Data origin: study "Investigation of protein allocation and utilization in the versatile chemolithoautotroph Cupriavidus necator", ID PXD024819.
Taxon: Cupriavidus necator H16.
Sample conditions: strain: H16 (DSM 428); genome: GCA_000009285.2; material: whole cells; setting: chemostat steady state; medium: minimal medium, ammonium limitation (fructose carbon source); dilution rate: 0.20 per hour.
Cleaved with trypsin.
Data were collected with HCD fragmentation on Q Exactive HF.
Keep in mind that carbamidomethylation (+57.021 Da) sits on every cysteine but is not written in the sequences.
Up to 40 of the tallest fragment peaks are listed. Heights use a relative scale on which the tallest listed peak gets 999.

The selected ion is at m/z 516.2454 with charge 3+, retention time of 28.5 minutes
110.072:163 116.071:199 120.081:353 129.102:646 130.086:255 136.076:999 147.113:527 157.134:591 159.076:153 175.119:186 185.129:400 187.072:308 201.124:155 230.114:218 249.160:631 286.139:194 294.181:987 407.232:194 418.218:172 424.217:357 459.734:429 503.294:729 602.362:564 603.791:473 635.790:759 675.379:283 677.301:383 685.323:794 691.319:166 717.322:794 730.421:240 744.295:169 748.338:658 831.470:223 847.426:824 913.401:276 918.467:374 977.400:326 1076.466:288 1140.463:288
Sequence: IYGM[Oxidation]IRDTGDDFK
Chance of being right: 90%
Mods: oxidation on M4; Molecular formula: C67H103N17O23S; Precursor error: +0.7 ppm; Share of listed intensity explained: 50%; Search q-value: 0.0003; Order not fixed by the main ion series: G3-D11
Fragment matches:
imm. F 120.081
y(1)-H2O 129.102
y(1)-NH3 130.086
imm. Y 136.076
y(1) 147.113
a(2) 249.160
y(2) 294.181
b(7)-H2O^2 424.217
y(11)-CH4SO^2 603.791
y(11)^2 635.790
y(12)-CH4SO^2 685.323
y(12)^2 717.322
b(7)-H2O 847.426
Another precursor seems to contribute: LSTQVSIAGR (2+), giving y(1) 175.119, b(2) 201.124, y(5) 503.294, y(6) 602.362, y(7) 730.421, y(8) 831.470